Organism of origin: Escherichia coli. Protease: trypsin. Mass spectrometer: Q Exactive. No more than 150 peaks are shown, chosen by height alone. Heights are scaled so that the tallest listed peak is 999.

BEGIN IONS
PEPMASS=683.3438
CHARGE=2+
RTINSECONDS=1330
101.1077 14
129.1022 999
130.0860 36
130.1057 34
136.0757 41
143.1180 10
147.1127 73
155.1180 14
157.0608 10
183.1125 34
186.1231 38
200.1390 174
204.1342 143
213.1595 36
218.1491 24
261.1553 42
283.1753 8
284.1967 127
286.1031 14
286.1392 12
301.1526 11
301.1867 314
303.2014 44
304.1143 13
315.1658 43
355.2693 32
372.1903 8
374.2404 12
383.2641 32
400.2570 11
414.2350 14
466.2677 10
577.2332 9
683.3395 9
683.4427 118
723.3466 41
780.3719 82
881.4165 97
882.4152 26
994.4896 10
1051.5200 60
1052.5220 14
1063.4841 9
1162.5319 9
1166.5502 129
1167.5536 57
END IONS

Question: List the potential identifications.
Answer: AKN[Deamidated]GITGPC[Carbamidomethyl]YVGK
Confidence: 0.99

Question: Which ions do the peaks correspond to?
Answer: 101.1077 imm. K, 129.1022 y1-H2O, 130.0860 y1-NH3, 130.1057 y1-H2O M+1, 136.0757 imm. Y, 147.1127 y1, 183.1125 b2-NH3, 186.1231 y2-H2O, 200.1390 b2, 204.1342 y2, 286.1392 int N[Deamidated]GI, 301.1526 int KN[Deamidated]G, 303.2014 y3, 315.1658 b3, 372.1903 b4, 414.2350 int KN[Deamidated]GI, 466.2677 y4, 683.3395 precursor++, 723.3466 y6, 780.3719 y7, 881.4165 y8, 882.4152 y8 M+1, 1051.5200 y10, 1052.5220 y10 M+1, 1063.4841 b10, 1166.5502 y11, 1167.5536 y11 M+1

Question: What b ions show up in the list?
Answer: b2, b3, b4 and b10.